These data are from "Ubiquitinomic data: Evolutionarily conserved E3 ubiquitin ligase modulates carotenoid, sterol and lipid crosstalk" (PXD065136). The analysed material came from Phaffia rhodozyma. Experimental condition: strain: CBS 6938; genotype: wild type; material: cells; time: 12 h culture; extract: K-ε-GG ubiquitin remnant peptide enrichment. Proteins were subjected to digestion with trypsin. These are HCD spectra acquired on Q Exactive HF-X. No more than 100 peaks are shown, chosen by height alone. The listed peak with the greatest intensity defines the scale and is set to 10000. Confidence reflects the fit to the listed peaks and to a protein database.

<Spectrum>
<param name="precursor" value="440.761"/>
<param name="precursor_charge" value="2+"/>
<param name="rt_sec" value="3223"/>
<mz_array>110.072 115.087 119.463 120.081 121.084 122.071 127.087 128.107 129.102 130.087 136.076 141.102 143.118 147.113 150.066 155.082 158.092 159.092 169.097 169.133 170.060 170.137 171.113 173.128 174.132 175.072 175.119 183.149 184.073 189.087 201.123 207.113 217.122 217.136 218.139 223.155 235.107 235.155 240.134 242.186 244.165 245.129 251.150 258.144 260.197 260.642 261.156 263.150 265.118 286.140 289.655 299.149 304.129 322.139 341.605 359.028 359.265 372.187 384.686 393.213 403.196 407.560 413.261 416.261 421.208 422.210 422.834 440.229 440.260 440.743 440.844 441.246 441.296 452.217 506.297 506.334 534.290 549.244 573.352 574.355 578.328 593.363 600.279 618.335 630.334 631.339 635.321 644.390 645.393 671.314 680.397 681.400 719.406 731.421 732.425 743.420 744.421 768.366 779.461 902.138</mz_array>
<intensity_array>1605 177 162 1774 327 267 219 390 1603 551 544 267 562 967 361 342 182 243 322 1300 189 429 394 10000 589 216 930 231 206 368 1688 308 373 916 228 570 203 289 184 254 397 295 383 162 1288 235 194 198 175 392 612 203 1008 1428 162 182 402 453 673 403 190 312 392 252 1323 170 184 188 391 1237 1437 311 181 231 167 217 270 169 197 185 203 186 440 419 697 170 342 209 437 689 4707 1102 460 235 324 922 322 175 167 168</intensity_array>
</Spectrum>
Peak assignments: 147.113 y1; 260.197 y2; 359.265 y3; 506.334 y4; 593.363 y5; 680.397 y6; 779.461 y7; 201.123 b2; 129.102 y1-H2O; 130.087 y1-NH3; 242.186 y2-H2O; 173.128 a2; 304.129 int SSF-H2O; 322.139 int SSF; 421.208 int VSSF; 120.081 imm(F); 121.084 imm(F) isotope; 174.132 a2 isotope; 422.210 int VSSF isotope; 681.400 y6 isotope
Likeliest peptide: TVSSFVLK
Probability correct: 99%
Theoretical neutral mass: 879.5066 Da; Explained intensity: 49%; Cleavages seen: 7 of 7; From protein: CLASP N-terminal domain (A0A0F7SGI0); Location: 899-906; Organism: Phaffia rhodozyma; Measured neutral mass: 879.507 Da; Order not fixed by the main ion series: none